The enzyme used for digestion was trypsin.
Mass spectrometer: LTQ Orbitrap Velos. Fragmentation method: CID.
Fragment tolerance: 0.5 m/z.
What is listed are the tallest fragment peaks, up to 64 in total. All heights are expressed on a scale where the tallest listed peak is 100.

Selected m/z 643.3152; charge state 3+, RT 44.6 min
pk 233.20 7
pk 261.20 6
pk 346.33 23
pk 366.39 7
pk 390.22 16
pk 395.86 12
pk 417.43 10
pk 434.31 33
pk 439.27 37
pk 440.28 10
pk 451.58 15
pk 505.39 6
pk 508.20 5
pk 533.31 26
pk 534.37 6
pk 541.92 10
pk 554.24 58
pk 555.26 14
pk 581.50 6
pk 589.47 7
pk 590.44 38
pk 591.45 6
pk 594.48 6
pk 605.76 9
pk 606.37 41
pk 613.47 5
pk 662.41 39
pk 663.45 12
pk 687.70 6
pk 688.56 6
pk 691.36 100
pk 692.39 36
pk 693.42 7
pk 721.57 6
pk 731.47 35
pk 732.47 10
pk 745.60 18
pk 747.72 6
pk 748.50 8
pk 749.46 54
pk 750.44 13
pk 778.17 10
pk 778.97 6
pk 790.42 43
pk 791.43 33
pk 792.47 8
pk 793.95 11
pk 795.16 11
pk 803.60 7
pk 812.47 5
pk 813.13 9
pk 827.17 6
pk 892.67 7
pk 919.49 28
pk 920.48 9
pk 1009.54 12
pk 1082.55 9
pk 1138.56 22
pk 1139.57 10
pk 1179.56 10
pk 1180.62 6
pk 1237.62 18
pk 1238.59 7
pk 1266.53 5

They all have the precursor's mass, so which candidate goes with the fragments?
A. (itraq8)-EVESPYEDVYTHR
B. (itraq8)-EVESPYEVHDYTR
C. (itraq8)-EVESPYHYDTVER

B
Ion matches (b and y): 15 for A, 23 for B and 13 for C.

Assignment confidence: 99%
Identified fragments:
439.27	y3
554.24	y4
691.36	y5
346.33	y5^2+
790.42	y6
395.86	y6^2+
919.49	y7
1082.55	y8
541.92	y8^2+
1179.56	y9
590.44	y9^2+
1266.53	y10
434.31	b1
533.31	b2
662.41	b3
749.46	b4
1009.54	b6
1138.56	b7
1237.62	b8
745.60	b10^2+
827.17	b11^2+
581.50	y9-18^2+
731.47	b4-18
440.28	y3 isotope
534.37	b2 isotope
555.26	y4 isotope
663.45	b3 isotope
692.39	y5 isotope
732.47	b4-18 isotope
750.44	b4 isotope
920.48	y7 isotope
1139.57	b7 isotope
1180.62	y9 isotope
1238.59	b8 isotope